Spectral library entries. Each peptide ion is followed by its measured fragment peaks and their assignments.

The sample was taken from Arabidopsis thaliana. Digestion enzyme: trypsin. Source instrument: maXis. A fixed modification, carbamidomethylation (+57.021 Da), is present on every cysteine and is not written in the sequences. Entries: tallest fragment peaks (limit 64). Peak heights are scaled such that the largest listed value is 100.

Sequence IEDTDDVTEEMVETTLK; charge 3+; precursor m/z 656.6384
Mz 213.0845 Int 8
Mz 229.1178 Int 10 "VE internal"
Mz 243.1337 Int 21 "b2"
Mz 261.1465 Int 10
Mz 268.1656 Int 9
Mz 275.1740 Int 10
Mz 296.1283 Int 11
Mz 303.1732 Int 13
Mz 330.1257 Int 9
Mz 332.1092 Int 18 "DTD internal"
Mz 342.1504 Int 12
Mz 342.2074 Int 19
Mz 348.1886 Int 10
Mz 358.2133 Int 11
Mz 361.2453 Int 30 "y3"
Mz 372.1210 Int 9
Mz 381.2497 Int 11
Mz 395.1907 Int 9
Mz 411.2266 Int 11 "y7^2+"
Mz 427.2213 Int 9
Mz 436.1870 Int 10
Mz 445.1687 Int 9
Mz 447.1349 Int 16 "DTDD internal"
Mz 460.2079 Int 9
Mz 462.2916 Int 40 "y4"
Mz 487.7752 Int 8
Mz 489.2794 Int 11
Mz 515.2938 Int 9
Mz 528.3162 Int 8
Mz 532.2412 Int 8
Mz 556.2231 Int 11 "b5-H2O"
Mz 573.3267 Int 16 "y5-H2O"
Mz 574.2321 Int 9 "b5"
Mz 576.1756 Int 14
Mz 591.3333 Int 89 "y5"
Mz 643.2520 Int 11
Mz 654.3613 Int 9
Mz 658.3150 Int 12
Mz 658.3818 Int 10
Mz 659.3409 Int 8
Mz 660.4000 Int 8
Mz 671.3035 Int 11
Mz 675.2548 Int 13
Mz 689.2684 Int 77 "b6"
Mz 690.4012 Int 100 "y6"
Mz 712.3629 Int 9
Mz 758.2808 Int 18
Mz 760.3334 Int 10 "a7"
Mz 770.3287 Int 8 "b7-H2O"
Mz 772.2997 Int 13
Mz 776.3613 Int 10
Mz 788.3278 Int 25 "b7"
Mz 790.3358 Int 12
Mz 821.4459 Int 57 "y7"
Mz 857.4814 Int 13
Mz 871.3667 Int 16 "b8-H2O"
Mz 905.3405 Int 10
Mz 932.4702 Int 28 "y8-H2O"
Mz 950.4725 Int 25 "y8"
Mz 951.5017 Int 17
Mz 952.4748 Int 11
Mz 1079.5289 Int 19 "y9"
Mz 1147.4667 Int 15 "b10"
Mz 1180.5813 Int 15 "y10"
Match confidence: 99%

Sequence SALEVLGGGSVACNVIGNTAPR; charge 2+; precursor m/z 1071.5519
Mz 272.1693 Int 18 "y2"
Mz 343.2100 Int 26 "y3"
Mz 366.1415 Int 10
Mz 375.1927 Int 7
Mz 401.1977 Int 16 "b4"
Mz 429.2317 Int 13
Mz 468.0673 Int 9
Mz 472.2727 Int 10 "a5"
Mz 482.2603 Int 7 "b5-H2O"
Mz 500.2714 Int 33 "b5"
Mz 508.2850 Int 10
Mz 573.2511 Int 10
Mz 580.8075 Int 9
Mz 613.3541 Int 49 "b6"
Mz 615.3175 Int 67 "y6"
Mz 670.3784 Int 18 "b7"
Mz 709.3582 Int 10
Mz 722.8959 Int 16
Mz 727.3939 Int 42 "b8"
Mz 728.3459 Int 10 "y15-NH3^2+"
Mz 791.3641 Int 7
Mz 808.3709 Int 7
Mz 831.3849 Int 8
Mz 853.4357 Int 10 "b10-H2O"
Mz 856.4274 Int 13
Mz 871.9302 Int 7
Mz 911.9144 Int 12
Mz 913.3940 Int 11
Mz 925.4903 Int 9
Mz 933.9481 Int 9
Mz 941.5204 Int 8 "y9"
Mz 945.4629 Int 7
Mz 945.9465 Int 8
Mz 952.5101 Int 48 "b11-H2O"
Mz 961.3999 Int 7
Mz 970.5109 Int 13 "b11"
Mz 1023.5422 Int 8 "b12-H2O"
Mz 1040.4722 Int 15
Mz 1041.5626 Int 8 "b12"
Mz 1054.5125 Int 15
Mz 1058.4802 Int 18
Mz 1062.4796 Int 14
Mz 1062.5299 Int 37 "parent-H2O^2+"
Mz 1067.4402 Int 11
Mz 1068.9709 Int 14
Mz 1069.0719 Int 13
Mz 1069.6282 Int 36
Mz 1073.5292 Int 100
Mz 1075.5109 Int 18
Mz 1102.5575 Int 9
Mz 1109.5417 Int 11
Mz 1124.1542 Int 9
Mz 1133.5629 Int 9
Mz 1157.5358 Int 9
Mz 1172.5881 Int 35 "y11"
Mz 1173.5892 Int 36 "y11 M+1"
Mz 1271.6375 Int 11 "y12"
Mz 1362.6611 Int 11
Mz 1438.6770 Int 8
Mz 1472.7220 Int 26 "y15"
Mz 1527.7874 Int 18 "b16"
Mz 1529.7574 Int 45 "y16"
Mz 1531.7504 Int 14
Mz 1642.8350 Int 19 "y17"
Match confidence: 99%